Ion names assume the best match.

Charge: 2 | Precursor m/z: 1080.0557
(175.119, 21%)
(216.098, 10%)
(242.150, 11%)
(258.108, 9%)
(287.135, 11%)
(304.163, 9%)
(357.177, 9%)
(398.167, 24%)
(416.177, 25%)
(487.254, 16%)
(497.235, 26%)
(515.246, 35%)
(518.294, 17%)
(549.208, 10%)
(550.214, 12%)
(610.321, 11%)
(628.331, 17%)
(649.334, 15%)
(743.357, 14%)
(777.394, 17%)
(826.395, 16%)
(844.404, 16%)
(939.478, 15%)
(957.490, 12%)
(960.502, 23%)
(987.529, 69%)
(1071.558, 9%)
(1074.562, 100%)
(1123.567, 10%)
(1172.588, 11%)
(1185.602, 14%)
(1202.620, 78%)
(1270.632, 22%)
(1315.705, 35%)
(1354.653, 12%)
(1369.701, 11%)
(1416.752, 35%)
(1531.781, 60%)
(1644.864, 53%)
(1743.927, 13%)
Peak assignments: 175.119 y1 +R | 304.163 y2 +E | 518.294 y4 +TL | 1074.562 y9 | 1202.620 y10 +Q | 1315.705 y11 +L | 1416.752 y12 +T | 1531.781 y13 +D | 1644.864 y14 +L | 1743.927 y15 +V | 216.098 b3 +SAG | 287.135 b4 +A | 416.177 b5 +E | 515.246 b6 +V | 628.331 b7 +L | 743.357 b8 +D | 844.404 b9 +T | 957.490 b10 +L | 1185.602 y10-NH3 | 398.167 b5-H2O | 497.235 b6-H2O | 610.321 b7-H2O | 826.395 b9-H2O | 939.478 b10-H2O | 487.254 a6 | 242.150 int LQ | 258.108 int GAE | 357.177 int GAEV
Candidates, best first:
* SAGAEVLDTLQAPIQM[Oxidation]TLER | weak, 55%
* SAGAEVLDTLQAP[Oxidation]IQMTLER | weak, 40%
The doubt is over which residue is modified.

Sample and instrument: The sample was digested using trypsin. Instrument: Q Exactive, HCD.